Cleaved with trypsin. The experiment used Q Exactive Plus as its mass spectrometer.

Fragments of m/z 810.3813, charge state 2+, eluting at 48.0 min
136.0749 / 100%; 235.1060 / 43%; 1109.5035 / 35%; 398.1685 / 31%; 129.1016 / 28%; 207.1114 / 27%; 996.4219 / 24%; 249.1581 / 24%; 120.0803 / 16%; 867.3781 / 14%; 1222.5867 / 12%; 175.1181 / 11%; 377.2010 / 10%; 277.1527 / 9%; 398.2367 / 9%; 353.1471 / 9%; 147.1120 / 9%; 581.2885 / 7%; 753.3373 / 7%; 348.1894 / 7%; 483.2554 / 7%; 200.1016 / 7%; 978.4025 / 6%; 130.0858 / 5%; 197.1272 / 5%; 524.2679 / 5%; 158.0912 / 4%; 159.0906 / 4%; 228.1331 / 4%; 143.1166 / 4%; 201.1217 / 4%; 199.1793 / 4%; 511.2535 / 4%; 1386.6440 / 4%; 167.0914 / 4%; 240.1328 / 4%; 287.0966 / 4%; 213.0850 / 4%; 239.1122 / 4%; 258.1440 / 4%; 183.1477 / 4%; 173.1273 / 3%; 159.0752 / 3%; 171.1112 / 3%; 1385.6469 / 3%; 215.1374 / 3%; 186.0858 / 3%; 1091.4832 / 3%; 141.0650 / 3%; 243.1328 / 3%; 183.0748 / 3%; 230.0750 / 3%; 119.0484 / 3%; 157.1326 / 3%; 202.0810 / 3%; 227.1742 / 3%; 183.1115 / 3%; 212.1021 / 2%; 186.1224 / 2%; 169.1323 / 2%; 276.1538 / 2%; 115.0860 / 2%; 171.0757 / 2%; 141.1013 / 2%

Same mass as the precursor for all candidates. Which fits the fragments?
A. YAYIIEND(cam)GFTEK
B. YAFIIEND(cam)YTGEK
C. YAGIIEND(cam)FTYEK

A fits best. Matches (b and y ions) = 14 for A, 4 for B and 4 for C.

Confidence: probable
Assignments: immonium F at 120.0803, y1-H2O+ at 129.1016, y1-NH3+ at 130.0858, immonium Y at 136.0749, y1+ at 147.1120, int(II-CO) at 199.1793, int(D(cam)G-CO) at 202.0810, a2+ at 207.1114, int(IE-CO) at 215.1374, int(II) at 227.1742, int(D(cam)G) at 230.0750, b2+ at 235.1060, int(IE) at 243.1328, int(YI-CO) at 249.1581, y2-H2O+ at 258.1440, y2+ at 276.1538, int(YI) at 277.1527, int(ND(cam)) at 287.0966, int(AYI) at 348.1894, y3+ at 377.2010, b3+ at 398.1685, a4+ at 483.2554, b4+ at 511.2535, y4+ at 524.2679, y5+ at 581.2885, y6+ at 753.3373, y7+ at 867.3781, y8-H2O+ at 978.4025, y8+ at 996.4219, y9-H2O+ at 1091.4832, y9+ at 1109.5035, y10+ at 1222.5867, y11+ at 1385.6469, y11+ isotope at 1386.6440